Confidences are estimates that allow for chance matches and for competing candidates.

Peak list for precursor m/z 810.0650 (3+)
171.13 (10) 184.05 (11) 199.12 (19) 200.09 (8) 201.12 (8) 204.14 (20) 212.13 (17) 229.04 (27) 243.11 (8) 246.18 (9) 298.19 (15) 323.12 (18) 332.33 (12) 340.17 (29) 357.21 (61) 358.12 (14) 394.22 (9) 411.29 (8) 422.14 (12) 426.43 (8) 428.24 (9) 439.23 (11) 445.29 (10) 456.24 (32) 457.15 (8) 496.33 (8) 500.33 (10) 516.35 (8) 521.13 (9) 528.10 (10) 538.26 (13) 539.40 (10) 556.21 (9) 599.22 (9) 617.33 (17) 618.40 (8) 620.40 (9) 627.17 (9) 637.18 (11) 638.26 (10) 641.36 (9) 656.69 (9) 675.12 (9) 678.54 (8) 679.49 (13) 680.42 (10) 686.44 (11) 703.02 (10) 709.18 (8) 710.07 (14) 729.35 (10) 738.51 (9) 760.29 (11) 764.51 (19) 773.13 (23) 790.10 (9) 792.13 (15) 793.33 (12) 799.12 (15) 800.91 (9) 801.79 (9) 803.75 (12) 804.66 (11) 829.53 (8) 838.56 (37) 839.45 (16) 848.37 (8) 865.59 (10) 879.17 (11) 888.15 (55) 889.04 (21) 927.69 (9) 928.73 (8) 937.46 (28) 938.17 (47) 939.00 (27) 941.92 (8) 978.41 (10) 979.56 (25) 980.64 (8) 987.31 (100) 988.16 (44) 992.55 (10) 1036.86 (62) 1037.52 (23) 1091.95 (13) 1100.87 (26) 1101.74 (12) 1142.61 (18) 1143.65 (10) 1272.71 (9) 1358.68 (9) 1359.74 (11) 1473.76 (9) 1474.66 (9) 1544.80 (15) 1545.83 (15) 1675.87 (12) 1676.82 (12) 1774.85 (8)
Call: NNQVVVVMADSEYNTFGDLKGK
Posterior probability: 99%
Alternative assignments: nothing close
Elemental formula: C105H166N28O36S; Monoisotopic mass: 2427.1740 Da; Share of listed intensity explained: 53%; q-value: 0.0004; Protein: Extracellular solute-binding protein family 3 (Ccel_0885, B8I8M4); Residues: 140-161; Order not fixed by the main ion series: S11-E12, G17-D18, G21-K22
Peaks accounted for:
987.31	y18++
1036.86	y19++
357.21	b3+
888.15	y16++
838.56	y15++
456.24	b4+
340.17	b3-NH3+
937.46	y17++ or b9-H2O+
229.04	b2+
1100.87	y20++
979.56	y9+
773.13	y14++
204.14	y2+
764.51	y7+
1142.61	y10+
212.13	b2-NH3+
617.33	y6+
1544.80	y14+
1545.83	y14+ iso1
358.12	b3+ iso1
538.26	b5-NH3+
1675.87	y15+
1676.82	y15+ iso1
332.33	y3+
439.23	b4-NH3+
1143.65	y10+ iso1
445.29	y4+
865.59	y8+
992.55	b18++
428.24	a4+ or y4-NH3+
1474.66	y13+ iso1
1358.68	y12+
1473.76	y13+
201.12	a2+
457.15	b4+ iso1
1774.85	y16+
618.40	y6+ iso1
848.37	y8-NH3+
829.53	y15-H2O++
980.64	y9+ iso1

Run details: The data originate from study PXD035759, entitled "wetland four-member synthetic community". Sample details: organism: Ruminiclostridium cellulolyticum + Desulfovibrio vulgaris + Methanospirillum hungatei + Methanosaeta concilii; strain: H10 + Hildenborough + JF-1 + GP6; material: cells (quad-culture cell pellet); medium: modified VM medium with 10 g/L cellulose. Proteins were subjected to digestion with trypsin. Spectra were acquired by HCD fragmentation; the instrument was LTQ Orbitrap Elite. Expect fragment mass errors of up to 0.5 m/z.